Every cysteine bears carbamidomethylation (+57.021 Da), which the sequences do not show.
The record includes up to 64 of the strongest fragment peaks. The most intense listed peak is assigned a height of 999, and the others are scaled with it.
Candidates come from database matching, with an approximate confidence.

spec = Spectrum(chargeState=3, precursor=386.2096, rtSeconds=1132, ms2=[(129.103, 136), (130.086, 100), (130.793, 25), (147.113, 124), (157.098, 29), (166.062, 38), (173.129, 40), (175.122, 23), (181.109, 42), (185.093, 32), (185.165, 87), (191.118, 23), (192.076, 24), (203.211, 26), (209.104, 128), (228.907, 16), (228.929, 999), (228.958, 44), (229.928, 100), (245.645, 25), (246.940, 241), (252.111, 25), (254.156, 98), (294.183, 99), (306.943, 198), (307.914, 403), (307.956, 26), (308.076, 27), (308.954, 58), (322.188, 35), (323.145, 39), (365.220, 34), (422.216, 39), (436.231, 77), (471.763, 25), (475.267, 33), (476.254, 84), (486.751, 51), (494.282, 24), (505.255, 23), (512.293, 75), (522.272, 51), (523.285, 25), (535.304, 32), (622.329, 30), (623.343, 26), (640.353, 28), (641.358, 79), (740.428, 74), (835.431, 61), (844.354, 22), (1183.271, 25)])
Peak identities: 147.11 y1+ +K | 294.18 y2+ +F | 365.22 y3+ +A | 622.33 y5+ +EQ | 835.43 y7+ +NV | 486.75 y8++ +H | 522.27 y9++ +A | 322.19 b3+ +IAH | 436.23 b4+ +N | 535.30 b5+ +V | 129.10 y1-H2O+ | 130.09 y1-NH3+ | 475.27 y4-H2O+ | 476.25 y4-NH3+
Interpretation: IAHNVEQAFK
P(correct): 0.99
Modified residues: none | Calculated monoisotopic mass: 1155.6037 Da | Error: +2.9 ppm | Share of listed intensity explained: 22% | Backbone bonds with an ion: 8 of 9 | Observed mass: 1155.607 Da | Order taken from the database: E6-Q7

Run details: Sample details: organism: Plasmodium falciparum; strain: NF54; extract: streptavidin pull-down of biotinylated proteins; method: nanoLC-MS/MS Orbitrap Exploris 480 DDA positive mode. Protease for the digest: trypsin. The experiment used HCD for fragmentation.